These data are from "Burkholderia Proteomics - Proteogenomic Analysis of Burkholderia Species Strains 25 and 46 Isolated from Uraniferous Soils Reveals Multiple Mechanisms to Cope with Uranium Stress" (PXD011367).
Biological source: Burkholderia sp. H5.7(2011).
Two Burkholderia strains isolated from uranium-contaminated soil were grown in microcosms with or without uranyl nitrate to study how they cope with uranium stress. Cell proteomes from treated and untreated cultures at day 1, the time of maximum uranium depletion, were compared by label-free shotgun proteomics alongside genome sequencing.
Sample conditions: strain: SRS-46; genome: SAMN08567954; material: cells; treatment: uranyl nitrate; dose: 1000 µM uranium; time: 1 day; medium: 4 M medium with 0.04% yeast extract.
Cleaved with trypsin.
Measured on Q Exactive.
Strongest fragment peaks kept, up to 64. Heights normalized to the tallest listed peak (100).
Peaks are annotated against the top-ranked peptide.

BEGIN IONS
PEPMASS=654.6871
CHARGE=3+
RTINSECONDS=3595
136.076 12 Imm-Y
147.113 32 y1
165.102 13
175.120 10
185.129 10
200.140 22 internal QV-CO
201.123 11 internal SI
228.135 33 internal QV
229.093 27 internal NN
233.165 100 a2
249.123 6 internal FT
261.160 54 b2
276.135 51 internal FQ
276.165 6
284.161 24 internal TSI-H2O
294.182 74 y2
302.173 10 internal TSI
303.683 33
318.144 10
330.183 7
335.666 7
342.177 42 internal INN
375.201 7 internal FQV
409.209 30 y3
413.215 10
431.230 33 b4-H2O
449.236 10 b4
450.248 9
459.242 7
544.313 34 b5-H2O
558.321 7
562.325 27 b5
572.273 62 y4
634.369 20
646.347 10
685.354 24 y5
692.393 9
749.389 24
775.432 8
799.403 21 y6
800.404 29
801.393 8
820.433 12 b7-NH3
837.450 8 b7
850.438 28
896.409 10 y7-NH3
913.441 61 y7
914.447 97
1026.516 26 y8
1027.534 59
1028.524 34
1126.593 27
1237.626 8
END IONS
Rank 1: IFTSIFQVINNIYDFK
Certainty: confident
Could also be: none
Chemical formula: C95H140N20O25
Monoisotopic mass: 1961.0299 Da
Share of listed intensity explained: 64%
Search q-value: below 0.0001
Order taken from the database: I1-F2, T3-S4, F6-Q7